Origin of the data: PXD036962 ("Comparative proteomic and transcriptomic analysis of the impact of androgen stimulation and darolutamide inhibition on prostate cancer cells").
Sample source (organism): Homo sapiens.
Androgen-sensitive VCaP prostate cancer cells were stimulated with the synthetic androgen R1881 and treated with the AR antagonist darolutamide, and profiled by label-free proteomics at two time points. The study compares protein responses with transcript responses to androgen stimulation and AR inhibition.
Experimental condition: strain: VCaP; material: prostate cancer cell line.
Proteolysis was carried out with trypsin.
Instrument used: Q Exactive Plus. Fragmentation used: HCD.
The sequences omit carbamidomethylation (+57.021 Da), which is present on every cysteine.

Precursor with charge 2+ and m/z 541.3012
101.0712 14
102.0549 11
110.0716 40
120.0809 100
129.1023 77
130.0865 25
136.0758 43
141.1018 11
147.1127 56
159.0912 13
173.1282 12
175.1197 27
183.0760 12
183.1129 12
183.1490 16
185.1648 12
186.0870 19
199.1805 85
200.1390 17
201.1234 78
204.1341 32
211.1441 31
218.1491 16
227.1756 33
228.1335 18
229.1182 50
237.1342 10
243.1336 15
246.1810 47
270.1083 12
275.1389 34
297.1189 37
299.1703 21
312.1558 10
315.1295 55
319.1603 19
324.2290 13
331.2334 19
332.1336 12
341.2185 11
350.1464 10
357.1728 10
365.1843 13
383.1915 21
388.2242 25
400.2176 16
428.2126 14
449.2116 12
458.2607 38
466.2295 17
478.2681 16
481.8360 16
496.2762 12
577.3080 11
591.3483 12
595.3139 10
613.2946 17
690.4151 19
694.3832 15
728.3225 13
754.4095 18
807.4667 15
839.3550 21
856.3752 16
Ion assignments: 147.1127 y1 +K; 218.1491 y2 +A; 365.1843 y3 +M(+15.99); 478.2681 y4 +L; 591.3483 y5 +I; 754.4095 y6 +Y; 229.1182 b2 +DL; 129.1023 y1-H2O; 130.0865 y1-NH3; 200.1390 y2-H2O; 690.4151 y6-CH4SO; 201.1234 a2; 136.0758 imm. Y
Candidate: DLVYILM(+15.99)AK (firm)
Modified residues: oxidation on M7
Calculated monoisotopic mass: 1080.5889 Da
Mass error: -1.0 ppm
Intensity explained: 28%
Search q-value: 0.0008
Neutral mass: 1080.588 Da
Stretches of unproven order: D1-L2